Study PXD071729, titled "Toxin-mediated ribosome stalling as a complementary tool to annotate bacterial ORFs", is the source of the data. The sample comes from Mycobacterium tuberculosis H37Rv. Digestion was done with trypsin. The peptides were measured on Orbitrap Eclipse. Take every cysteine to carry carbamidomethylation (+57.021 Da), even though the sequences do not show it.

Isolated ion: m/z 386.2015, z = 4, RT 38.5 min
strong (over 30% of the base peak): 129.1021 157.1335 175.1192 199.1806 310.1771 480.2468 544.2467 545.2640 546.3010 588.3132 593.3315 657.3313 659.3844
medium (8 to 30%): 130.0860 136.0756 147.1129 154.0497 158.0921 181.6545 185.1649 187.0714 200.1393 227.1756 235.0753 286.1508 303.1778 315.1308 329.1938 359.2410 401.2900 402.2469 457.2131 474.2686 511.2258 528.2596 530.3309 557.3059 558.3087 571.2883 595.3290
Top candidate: KHSEIMGTINQQR
How sure: probable, 90%
Precursor mass error: -0.7 ppm
Share of listed intensity explained: 9%
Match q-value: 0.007
Peak assignments:
158.0921 → y1-NH3+
175.1192 → y1+
286.1508 → y2-NH3+
303.1778 → y2+
528.2596 → y4-NH3+
595.3290 → b5+